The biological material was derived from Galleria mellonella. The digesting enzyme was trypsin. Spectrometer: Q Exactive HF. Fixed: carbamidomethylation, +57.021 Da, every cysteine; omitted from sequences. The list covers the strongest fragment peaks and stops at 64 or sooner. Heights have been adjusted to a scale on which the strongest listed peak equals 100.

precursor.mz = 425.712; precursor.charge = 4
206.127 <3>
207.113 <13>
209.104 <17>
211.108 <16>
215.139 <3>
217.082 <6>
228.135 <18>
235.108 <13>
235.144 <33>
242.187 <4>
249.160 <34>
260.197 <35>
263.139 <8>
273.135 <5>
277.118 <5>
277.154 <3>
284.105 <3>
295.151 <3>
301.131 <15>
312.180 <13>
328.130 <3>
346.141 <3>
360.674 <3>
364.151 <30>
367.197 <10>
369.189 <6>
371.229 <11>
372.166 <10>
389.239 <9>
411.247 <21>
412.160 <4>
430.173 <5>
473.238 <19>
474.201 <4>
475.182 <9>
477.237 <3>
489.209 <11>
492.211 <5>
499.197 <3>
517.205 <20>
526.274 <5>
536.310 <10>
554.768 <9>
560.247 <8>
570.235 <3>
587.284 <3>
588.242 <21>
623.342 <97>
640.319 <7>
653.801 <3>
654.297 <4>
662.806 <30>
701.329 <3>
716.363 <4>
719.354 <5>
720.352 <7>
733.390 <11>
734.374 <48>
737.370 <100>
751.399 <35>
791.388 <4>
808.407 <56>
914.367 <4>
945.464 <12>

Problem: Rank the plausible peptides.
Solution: VYISEYHAPNDVHR
P(correct): 99%
Next best: none

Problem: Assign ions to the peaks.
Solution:
m/z 737.370: y6
m/z 808.407: y7
m/z 235.144: a2
m/z 662.806: y11^2
m/z 411.247: y3
m/z 517.205: SEYH internal
m/z 473.238: y8^2
m/z 312.180: y2
m/z 945.464: y8
m/z 372.166: YHA internal
m/z 554.768: y9^2
m/z 263.139: b2
m/z 640.319: y5
m/z 369.189: y6^2
m/z 526.274: y4
m/z 430.173: EYH internal
m/z 719.354: y12^2
m/z 791.388: y7-NH3
m/z 654.297: y11-NH3^2
m/z 412.160: EYH-H2O internal
m/z 206.127: y3^2
m/z 653.801: y11-H2O^2
m/z 360.674: y6-NH3^2
m/z 295.151: y2-NH3

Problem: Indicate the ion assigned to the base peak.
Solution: m/z 737.370 is identified as y6, representing the last 6 residues (PNDVHR), charge 1+.

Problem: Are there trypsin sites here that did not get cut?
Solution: Missed cleavages: none.

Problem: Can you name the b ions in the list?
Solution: b2.

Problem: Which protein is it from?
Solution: Acidic juvenile hormone-suppressible protein 1 (LOC113516266, A0ABM3N002), residues 632 to 645; number of other genes with the same peptide: 1.